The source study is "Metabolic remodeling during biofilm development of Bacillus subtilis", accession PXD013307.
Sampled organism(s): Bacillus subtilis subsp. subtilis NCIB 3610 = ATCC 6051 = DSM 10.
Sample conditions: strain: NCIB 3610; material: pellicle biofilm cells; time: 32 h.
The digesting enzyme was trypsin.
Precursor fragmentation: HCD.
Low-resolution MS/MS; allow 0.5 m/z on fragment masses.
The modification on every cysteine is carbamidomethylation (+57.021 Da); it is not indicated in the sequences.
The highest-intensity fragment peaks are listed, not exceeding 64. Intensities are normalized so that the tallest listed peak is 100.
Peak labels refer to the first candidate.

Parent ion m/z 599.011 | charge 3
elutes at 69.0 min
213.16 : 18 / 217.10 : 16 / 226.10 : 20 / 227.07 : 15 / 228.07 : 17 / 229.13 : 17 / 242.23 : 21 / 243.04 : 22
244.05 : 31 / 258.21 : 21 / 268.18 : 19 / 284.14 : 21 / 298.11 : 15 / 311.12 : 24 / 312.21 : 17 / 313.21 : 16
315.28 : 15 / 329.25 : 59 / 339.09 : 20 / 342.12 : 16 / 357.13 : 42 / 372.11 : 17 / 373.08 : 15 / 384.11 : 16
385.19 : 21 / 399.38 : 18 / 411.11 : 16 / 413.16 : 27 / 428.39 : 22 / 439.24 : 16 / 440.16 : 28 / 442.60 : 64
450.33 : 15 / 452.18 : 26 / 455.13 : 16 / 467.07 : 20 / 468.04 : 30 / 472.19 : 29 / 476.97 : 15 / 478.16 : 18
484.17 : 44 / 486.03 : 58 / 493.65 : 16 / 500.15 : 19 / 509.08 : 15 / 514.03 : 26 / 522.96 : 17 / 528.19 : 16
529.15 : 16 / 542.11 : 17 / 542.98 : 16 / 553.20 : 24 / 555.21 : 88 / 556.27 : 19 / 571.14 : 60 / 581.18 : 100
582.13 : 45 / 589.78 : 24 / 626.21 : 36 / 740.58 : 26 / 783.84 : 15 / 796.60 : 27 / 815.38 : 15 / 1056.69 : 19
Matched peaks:
y3 +PGR: 329.25
y5 +IL: 555.21
y6 +A: 626.21
y8 +GL: 796.60
y10 2+ +VM: 514.03
b2 +EN: 244.05
b3 +I: 357.13
b9 2+: 500.15
b10 +G: 1056.69
y3-H2O: 311.12
b2-H2O: 226.10
b3-H2O: 339.09
y5 13C: 556.27
Suggested sequence: ENIGLIEVMGLAILPGR
Estimated confidence: confident
Elemental formula: C80H139N21O23S; Matched intensity: 26%; Backbone bonds with an ion: 8 of 16; From protein: Galactose-1-phosphate uridylyltransferase (galT, P39575); Taxon: Bacillus subtilis